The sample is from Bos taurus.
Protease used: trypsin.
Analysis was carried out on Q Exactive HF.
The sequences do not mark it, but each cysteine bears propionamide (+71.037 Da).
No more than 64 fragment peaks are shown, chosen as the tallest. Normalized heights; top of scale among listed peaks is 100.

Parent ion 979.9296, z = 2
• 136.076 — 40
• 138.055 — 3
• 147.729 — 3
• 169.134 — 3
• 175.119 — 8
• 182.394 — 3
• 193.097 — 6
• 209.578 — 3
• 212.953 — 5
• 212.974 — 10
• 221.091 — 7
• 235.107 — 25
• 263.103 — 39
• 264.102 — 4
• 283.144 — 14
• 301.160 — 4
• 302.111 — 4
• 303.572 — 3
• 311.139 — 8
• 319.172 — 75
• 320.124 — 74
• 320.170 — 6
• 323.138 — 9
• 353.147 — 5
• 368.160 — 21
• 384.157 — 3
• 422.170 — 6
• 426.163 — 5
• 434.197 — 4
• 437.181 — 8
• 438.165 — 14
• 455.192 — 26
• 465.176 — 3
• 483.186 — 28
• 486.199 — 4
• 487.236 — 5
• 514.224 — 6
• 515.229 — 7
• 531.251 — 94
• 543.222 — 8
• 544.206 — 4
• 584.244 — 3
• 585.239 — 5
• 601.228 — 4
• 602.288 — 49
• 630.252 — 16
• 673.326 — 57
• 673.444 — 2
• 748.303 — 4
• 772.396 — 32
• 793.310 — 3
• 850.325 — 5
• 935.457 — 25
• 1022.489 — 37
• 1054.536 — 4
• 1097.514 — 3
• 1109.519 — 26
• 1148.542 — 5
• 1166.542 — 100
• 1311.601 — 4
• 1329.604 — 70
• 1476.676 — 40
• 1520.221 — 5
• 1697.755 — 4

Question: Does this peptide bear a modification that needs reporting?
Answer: Nope.

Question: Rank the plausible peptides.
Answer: DFGYFYGSSYVAAPDGSR [0.99]

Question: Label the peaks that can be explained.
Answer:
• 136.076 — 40 immonium Y
• 138.055 — 3 ?
• 147.729 — 3 ?
• 169.134 — 3 ?
• 175.119 — 8 y1
• 182.394 — 3 ?
• 193.097 — 6 int(GY-CO)
• 209.578 — 3 ?
• 212.953 — 5 ?
• 212.974 — 10 ?
• 221.091 — 7 int(GY)
• 235.107 — 25 a2
• 263.103 — 39 b2
• 264.102 — 4 ?
• 283.144 — 14 int(YF-CO)
• 301.160 — 4 y3-H2O
• 302.111 — 4 b3-H2O
• 303.572 — 3 ?
• 311.139 — 8 int(YF)
• 319.172 — 75 y3
• 320.124 — 74 b3
• 320.170 — 6 ?
• 323.138 — 9 ?
• 353.147 — 5 ?
• 368.160 — 21 int(FGY)
• 384.157 — 3 ?
• 422.170 — 6 ?
• 426.163 — 5 ?
• 434.197 — 4 y4
• 437.181 — 8 ?
• 438.165 — 14 ?
• 455.192 — 26 a4
• 465.176 — 3 b4-H2O
• 483.186 — 28 b4
• 486.199 — 4 ?
• 487.236 — 5 ?
• 514.224 — 6 y5-NH3
• 515.229 — 7 int(FGYF)
• 531.251 — 94 y5
• 543.222 — 8 ?
• 544.206 — 4 ?
• 584.244 — 3 ?
• 585.239 — 5 ?
• 601.228 — 4 ?
• 602.288 — 49 y6
• 630.252 — 16 b5
• 673.326 — 57 y7
• 673.444 — 2 ?
• 748.303 — 4 ?
• 772.396 — 32 y8
• 793.310 — 3 b6
• 850.325 — 5 ?
• 935.457 — 25 y9
• 1022.489 — 37 y10
• 1054.536 — 4 ?
• 1097.514 — 3 ?
• 1109.519 — 26 y11
• 1148.542 — 5 ?
• 1166.542 — 100 y12
• 1311.601 — 4 y13-H2O
• 1329.604 — 70 y13
• 1476.676 — 40 y14
• 1520.221 — 5 ?
• 1697.755 — 4 ?

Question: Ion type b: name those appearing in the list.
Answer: b2, b3, b4, b5 and b6.

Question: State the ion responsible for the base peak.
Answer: The signal at m/z 1166.542 is annotated y12: the last 12 residues (GSSYVAAPDGSR), charge 1+.

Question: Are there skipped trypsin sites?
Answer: No site was missed.

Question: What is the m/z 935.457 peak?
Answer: m/z 935.457, ion y9, the last 9 residues (YVAAPDGSR), charge 1+.